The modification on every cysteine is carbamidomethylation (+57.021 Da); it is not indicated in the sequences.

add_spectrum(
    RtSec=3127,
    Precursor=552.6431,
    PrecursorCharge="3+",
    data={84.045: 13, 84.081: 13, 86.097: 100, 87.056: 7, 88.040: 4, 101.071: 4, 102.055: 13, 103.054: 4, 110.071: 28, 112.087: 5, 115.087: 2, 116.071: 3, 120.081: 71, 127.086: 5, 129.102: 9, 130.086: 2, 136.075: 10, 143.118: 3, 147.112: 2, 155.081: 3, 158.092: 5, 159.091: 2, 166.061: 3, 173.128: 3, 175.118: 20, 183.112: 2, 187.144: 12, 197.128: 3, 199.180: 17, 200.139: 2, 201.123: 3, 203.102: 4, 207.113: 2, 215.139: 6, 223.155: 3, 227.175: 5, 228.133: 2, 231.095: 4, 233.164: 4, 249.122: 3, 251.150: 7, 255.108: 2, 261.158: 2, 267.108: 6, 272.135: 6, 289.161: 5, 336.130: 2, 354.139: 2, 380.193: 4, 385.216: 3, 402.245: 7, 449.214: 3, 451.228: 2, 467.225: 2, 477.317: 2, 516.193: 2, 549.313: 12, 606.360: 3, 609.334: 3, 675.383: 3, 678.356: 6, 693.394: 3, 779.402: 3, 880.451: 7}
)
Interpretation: LILHESIATEFLNR
Chance of being right: 0.99
Lower-ranked matches: n/a
Modified residues: none; Formula: C75H122N20O22; Theoretical neutral mass: 1654.9043 Da; Error: +1.9 ppm; Backbone bonds with an ion: 10 of 13; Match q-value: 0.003; Stretches of unproven order: L3-H4, I7-A8
Annotation: 84.045 Imm-E-H2O, 86.097 Imm-L/I, 87.056 Imm-N, 102.055 Imm-E, 110.071 Imm-H, 112.087 Imm-R-NH3, 120.081 Imm-F, 158.092 y1-NH3+, 173.128 int SI-CO, 175.118 y1+, 183.112 int SI-H2O, 199.180 a2+, 200.139 int LN-CO, 201.123 int SI, 203.102 int TE-CO, 223.155 int LH-CO, 227.175 b2+, 228.133 int LN, 231.095 int TE, 233.164 int FL-CO, 251.150 int LH, 261.158 int FL, 267.108 int HE, 272.135 y2-NH3+, 289.161 y2+, 336.130 int HES-H2O, 354.139 int HES, 380.193 int LHE, 385.216 y3-NH3+, 402.245 y3+, 467.225 int LHES, 477.317 b4+, 549.313 y4+, 606.360 b5+, 675.383 b6-H2O+, 678.356 y5+, 693.394 b6+, 779.402 y6+

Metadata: The peptides result from digestion with trypsin. Fragmentation by HCD.